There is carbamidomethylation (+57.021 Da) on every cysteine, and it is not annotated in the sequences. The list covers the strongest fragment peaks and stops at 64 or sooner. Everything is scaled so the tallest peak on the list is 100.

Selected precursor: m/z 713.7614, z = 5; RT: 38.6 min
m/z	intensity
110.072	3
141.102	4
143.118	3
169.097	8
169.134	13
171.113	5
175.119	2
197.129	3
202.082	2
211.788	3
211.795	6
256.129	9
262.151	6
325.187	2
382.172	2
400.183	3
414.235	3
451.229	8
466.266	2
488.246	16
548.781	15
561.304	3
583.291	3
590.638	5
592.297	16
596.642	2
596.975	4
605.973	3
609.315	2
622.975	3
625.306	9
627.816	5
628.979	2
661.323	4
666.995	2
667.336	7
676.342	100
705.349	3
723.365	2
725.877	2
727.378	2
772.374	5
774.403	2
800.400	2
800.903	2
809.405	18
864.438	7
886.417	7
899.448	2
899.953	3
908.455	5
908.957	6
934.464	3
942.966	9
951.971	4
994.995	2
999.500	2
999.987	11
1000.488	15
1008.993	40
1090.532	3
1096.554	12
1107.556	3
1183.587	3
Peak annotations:
175.119: y1
262.151: y2
488.246: y4
625.306: y5
772.374: y6
886.417: y7
999.500: y8
1096.554: y9
548.781: y9++
1183.587: y10
592.297: y10++
627.816: y11++
676.342: y12++
451.229: y12+++
725.877: y13++
774.403: y14++
171.113: b2
414.235: b5
561.304: b6
809.405: b15++
908.455: b17++
605.973: b17+++
951.971: b18++
1008.993: b19++
705.349: b20+++
583.291: y10-H2O++
667.336: y12-H2O++
325.187: b4-H2O
800.400: b15-H2O++
899.448: b17-H2O++
942.966: b18-H2O++
999.987: b19-H2O++
1000.488: b19-NH3++
143.118: a2
141.102: PA-CO internal
169.097: PA internal
169.134: PV-CO internal
197.129: PV internal
202.082: SN internal
256.129: PAS internal
400.183: NPTS internal
466.266: PASPI internal
609.315: PINFH internal
110.072: imm H
800.903: b15-H2O++ 13C
899.953: b17-H2O++ 13C
908.957: b17++ 13C
Match: GITAAFKPTSQHYTNPTSNPVPASPINFHPESR picked at isotope +1
Posterior probability: 90%
Other possibilities: n/a
Chemical formula: C159H239N45O49; Monoisotopic mass: 3562.7593 Da; Intensity explained: 88%; Cleavages seen: 19 of 32; Protein match: Zinc finger protein 280D (ZNF280D, Q6N043); Organism: Homo sapiens; Precursor neutral mass: 3563.771 Da (M+1 peak)

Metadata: The sample was sourced from Homo sapiens. Conditions of this sample: strain: U2OS; material: cells; extract: SUMO-modified peptides enriched; method: Q Exactive HF, fractionated; fraction: fraction 6. The proteins had been digested by trypsin. Precursor fragmentation: HCD.